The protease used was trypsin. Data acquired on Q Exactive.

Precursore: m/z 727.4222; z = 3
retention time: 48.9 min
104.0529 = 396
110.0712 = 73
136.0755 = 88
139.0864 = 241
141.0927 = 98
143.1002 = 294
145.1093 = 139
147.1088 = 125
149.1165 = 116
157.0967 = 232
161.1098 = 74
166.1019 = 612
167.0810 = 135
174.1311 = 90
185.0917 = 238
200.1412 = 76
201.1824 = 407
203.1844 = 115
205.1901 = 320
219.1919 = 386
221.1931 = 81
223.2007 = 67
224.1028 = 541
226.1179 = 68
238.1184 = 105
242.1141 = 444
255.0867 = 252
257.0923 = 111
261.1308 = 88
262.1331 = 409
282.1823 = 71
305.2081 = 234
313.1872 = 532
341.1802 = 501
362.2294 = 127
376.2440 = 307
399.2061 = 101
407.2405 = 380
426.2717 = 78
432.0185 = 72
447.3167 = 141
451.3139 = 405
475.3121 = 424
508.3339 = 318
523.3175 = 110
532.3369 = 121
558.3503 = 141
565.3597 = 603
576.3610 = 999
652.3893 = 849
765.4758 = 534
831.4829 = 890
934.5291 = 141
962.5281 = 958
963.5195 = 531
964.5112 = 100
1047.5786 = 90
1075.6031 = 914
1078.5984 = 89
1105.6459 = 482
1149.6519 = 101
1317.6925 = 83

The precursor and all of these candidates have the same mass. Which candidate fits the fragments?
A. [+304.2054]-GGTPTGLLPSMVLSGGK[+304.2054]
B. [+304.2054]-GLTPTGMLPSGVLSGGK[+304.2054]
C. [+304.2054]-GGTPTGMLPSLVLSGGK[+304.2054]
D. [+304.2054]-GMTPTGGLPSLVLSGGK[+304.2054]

B. b and y ions matched to peaks: 6 for A, 12 for B, 6 for C and 6 for D.

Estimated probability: 0.99
Fragment matches: 104.0529 is Imm-M | 157.0967 is int(GV) | 167.0810 is int(PS-H2O) | 185.0917 is int(PS) | 224.1028 is int(PSG-H2O) | 242.1141 is int(PSG) | 305.2081 is intact tag | 341.1802 is int(PSGV) | 362.2294 is b1 | 399.2061 is int(GMLP) | 447.3167 is a2 | 451.3139 is y1 | 475.3121 is b2 | 508.3339 is y2 | 558.3503 is b3-H2O | 565.3597 is y3 | 576.3610 is b3 | 652.3893 is y4 | 765.4758 is y5 | 831.4829 is b6 | 934.5291 is a7 | 962.5281 is b7 | 1075.6031 is b8 | 1105.6459 is y9